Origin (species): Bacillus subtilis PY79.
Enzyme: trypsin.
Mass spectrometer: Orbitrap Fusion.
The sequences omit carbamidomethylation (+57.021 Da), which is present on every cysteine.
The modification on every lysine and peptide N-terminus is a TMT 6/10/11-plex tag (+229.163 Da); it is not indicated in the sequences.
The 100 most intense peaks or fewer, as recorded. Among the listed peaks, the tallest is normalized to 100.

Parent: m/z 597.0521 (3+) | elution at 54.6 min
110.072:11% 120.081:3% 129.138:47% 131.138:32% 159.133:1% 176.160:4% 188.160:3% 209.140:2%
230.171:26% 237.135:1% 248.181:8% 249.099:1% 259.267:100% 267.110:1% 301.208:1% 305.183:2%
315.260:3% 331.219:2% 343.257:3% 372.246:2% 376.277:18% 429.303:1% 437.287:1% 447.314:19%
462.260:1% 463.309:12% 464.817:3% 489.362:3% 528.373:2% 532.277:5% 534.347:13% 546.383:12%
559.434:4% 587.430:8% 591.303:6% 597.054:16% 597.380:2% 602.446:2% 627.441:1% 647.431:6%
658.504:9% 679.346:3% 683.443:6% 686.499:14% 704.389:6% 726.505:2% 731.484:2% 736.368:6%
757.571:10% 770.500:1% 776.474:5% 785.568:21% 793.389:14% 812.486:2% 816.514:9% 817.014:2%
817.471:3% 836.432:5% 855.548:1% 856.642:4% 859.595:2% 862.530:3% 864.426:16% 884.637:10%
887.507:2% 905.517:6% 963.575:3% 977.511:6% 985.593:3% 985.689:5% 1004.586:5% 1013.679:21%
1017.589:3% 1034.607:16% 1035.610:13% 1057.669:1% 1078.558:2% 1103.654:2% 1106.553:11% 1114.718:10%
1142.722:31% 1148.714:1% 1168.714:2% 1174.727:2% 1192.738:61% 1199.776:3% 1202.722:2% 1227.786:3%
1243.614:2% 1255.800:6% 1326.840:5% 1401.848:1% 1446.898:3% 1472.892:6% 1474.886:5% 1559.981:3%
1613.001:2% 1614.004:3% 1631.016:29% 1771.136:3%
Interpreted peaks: 376.277 is y1 +K, 463.309 is y2 +S, 534.347 is y3 +A, 647.431 is y4 +I, 776.474 is y5 +E, 905.517 is y6 +E, 1004.586 is y7 +V, 1103.654 is y8 +V, 1202.722 is y9 +V, 587.430 is b1 +K, 686.499 is b2 +V, 785.568 is b3 +V, 884.637 is b4 +V, 1013.679 is b5 +E, 1142.722 is b6 +E, 1255.800 is b7 +I, 1326.840 is b8 +A, 887.507 is y6-18, 559.434 is a1, 658.504 is a2, 757.571 is a3, 856.642 is a4, 985.689 is a5, 597.054 is precursor(3+), 230.171 is whole tag, 129.138 is tag reporter, 131.138 is tag reporter
Possible peptides: {"KVVVEEIASK": "confident, 99%"}
Molecular formula: C73[13C]12H148N15[15N]3O22
Theoretical neutral mass: 1788.1329 Da
From protein: Large ribosomal subunit protein uL10 (rplJ, P42923)
Protein positions: 9-18
Neutral mass: 1788.134 Da